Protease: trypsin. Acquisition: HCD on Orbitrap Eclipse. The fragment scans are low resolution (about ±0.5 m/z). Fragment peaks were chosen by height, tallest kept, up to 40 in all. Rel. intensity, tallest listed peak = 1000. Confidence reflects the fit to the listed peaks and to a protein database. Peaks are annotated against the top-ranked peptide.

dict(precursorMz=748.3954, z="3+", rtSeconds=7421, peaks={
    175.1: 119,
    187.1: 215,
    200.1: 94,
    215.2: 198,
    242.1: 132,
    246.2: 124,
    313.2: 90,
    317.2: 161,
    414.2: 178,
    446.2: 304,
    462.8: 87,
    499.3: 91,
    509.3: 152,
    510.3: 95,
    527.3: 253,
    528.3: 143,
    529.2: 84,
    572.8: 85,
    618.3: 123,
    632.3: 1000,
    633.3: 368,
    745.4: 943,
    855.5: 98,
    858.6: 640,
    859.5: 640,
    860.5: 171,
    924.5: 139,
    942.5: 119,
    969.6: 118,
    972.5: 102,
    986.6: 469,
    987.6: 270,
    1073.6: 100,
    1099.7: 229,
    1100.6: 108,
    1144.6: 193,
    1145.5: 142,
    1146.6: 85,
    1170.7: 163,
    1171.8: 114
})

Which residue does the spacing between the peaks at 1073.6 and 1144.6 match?
Subtraction gives 71.0, which matches the residue mass of alanine (A) (71.0).

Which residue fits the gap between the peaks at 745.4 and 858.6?
Delta = 113.2; match: leucine or isoleucine (L/I) (residue mass 113.1).

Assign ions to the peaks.
175.1 y1, 187.1 a2, 215.2 b2, 246.2 y2, 317.2 y3, 414.2 b4, 446.2 y4, 509.3 b5-H2O, 527.3 b5, 572.8 b11^2, 632.3 y5, 633.3 y5+i, 745.4 y6, 855.5 b8, 858.6 y7, 924.5 b9-H2O, 942.5 b9, 969.6 y8-NH3, 986.6 y8, 987.6 y8+i, 1073.6 b10, 1099.7 y9, 1100.6 y9+i, 1144.6 b11, 1145.5 b11+i, 1170.7 y10, 1171.8 y10+i

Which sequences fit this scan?
TLAQLPC[Carbamidomethyl]ASMALQILWEAAR
Match probability: 99%
Other candidates: none